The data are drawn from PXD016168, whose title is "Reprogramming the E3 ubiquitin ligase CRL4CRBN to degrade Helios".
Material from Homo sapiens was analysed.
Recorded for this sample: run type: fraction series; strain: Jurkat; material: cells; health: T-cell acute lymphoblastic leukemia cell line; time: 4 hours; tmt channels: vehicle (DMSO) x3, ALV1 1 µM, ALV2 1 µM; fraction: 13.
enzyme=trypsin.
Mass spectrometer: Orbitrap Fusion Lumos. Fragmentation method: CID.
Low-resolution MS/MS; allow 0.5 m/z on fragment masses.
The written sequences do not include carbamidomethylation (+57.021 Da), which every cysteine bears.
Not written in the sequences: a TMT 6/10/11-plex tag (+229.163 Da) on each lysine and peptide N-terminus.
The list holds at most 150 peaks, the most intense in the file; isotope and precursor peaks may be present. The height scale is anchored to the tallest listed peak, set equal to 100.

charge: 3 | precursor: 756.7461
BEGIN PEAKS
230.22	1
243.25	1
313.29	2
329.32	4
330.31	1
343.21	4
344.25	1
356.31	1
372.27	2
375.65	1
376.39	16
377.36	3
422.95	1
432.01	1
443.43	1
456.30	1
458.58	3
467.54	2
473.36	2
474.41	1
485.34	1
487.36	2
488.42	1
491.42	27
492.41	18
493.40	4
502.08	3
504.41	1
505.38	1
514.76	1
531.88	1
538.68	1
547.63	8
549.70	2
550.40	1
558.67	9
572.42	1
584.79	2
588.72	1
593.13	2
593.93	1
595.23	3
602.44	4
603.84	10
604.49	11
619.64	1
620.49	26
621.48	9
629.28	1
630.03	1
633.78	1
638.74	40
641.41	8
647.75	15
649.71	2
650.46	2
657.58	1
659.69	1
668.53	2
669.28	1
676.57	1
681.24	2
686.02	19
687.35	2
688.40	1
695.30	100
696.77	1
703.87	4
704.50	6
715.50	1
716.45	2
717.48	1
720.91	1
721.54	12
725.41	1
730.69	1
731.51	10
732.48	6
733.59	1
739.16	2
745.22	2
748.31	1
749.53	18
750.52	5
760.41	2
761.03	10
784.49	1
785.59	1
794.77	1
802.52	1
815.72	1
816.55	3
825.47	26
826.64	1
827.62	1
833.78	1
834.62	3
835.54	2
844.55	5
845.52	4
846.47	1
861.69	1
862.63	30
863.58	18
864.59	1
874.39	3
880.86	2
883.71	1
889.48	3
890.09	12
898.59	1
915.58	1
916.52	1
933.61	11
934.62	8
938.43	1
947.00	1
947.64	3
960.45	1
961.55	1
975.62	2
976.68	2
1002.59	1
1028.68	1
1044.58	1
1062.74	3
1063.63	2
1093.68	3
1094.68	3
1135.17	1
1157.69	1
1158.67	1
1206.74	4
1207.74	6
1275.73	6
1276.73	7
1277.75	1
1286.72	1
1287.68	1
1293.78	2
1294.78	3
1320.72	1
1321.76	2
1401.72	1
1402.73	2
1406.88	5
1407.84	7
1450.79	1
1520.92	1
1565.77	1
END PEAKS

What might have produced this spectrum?
VYPSGTVCLSILEEDK [firm]

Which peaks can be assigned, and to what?
376.39 y1 | 491.42 y2 | 620.49 y3 | 749.53 y4 | 862.63 y5 | 975.62 y6 | 1062.74 y7 | 329.32 b1 | 834.62 b6 | 933.61 b7 | 1093.68 b8 | 547.63 b8^2 | 1206.74 b9 | 603.84 b9^2 | 1293.78 b10 | 647.75 b10^2 | 1406.88 b11 | 473.36 y2-18 | 602.44 y3-18 | 731.51 y4-18 | 844.55 y5-18 | 1275.73 b10-18 | 638.74 b10-18^2 | 695.30 b11-18^2 | 377.36 y1 isotope | 474.41 y2-18 isotope | 621.48 y3 isotope | 750.52 y4 isotope | 835.54 b6 isotope | 863.58 y5 isotope

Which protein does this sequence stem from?
SUMO-conjugating enzyme UBC9 (UBE2I, P63279), residues 86 to 101.

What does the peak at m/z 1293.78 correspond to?
At m/z 1293.78 the ion is b10, which denotes the first 10 residues (VYPSGTVCLS), charge 1+.

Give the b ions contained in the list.
b1, b6, b7, b8, b9, b10 and b11.